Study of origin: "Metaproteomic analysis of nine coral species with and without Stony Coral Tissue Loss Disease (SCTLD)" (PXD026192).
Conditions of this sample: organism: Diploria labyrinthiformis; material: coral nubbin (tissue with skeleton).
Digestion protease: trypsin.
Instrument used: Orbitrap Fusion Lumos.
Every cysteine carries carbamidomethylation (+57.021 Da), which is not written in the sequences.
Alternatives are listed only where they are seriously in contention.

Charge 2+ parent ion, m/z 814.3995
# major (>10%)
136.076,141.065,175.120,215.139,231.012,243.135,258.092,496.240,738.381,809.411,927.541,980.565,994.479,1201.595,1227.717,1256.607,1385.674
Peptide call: IEEYVNAALESFDK, probability 90%
Mods: none
Elemental formula: C73H110N16O26
Monoisotopic mass: 1626.7777 Da
Residues the ladder does not order: I1-E2, Y4-V5, N6-A7, L9-E10, S11-K14
Fragment assignments: {"243.135": "b2", "215.139": "a2", "136.076": "imm Y", "994.479": "y9", "496.240": "y4", "1256.607": "y11", "738.381": "y6", "1201.595": "b11-H2O", "1385.674": "y12", "809.411": "y7"}